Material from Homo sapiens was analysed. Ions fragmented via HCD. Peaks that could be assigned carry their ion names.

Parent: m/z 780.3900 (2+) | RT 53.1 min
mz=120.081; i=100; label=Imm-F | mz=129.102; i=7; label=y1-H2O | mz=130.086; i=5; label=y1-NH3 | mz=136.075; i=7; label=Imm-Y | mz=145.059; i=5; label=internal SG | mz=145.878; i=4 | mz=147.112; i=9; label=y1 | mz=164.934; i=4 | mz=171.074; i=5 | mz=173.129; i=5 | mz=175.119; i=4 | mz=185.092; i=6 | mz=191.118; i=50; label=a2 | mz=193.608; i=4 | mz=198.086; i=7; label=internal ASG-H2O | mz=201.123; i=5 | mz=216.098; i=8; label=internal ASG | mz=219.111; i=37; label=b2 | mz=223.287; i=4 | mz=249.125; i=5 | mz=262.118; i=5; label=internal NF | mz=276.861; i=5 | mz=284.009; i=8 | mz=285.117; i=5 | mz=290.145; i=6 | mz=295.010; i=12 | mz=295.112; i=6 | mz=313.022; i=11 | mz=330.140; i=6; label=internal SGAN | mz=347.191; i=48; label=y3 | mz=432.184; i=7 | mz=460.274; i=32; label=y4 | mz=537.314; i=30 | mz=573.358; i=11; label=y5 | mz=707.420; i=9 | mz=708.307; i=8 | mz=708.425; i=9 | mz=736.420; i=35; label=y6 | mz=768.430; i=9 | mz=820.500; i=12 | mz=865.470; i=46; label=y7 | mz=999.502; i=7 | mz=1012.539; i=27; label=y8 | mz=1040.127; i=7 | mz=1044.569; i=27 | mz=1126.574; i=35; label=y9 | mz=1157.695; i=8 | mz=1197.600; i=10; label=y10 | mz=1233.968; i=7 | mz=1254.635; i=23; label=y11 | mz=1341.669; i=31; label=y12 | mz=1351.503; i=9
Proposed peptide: FASGANFEYIIAEK
Match confidence: secure
Alternatives: nothing close
Molecular formula: C73H106N16O22 | Monoisotopic mass: 1558.7668 Da | From protein: Enoyl-CoA hydratase, mitochondrial (ECHS1, P30084) | Location: 27-40 | Taxon: Homo sapiens | Measured neutral mass: 1558.765 Da | Residues the ladder does not order: F1-A2, A12-E13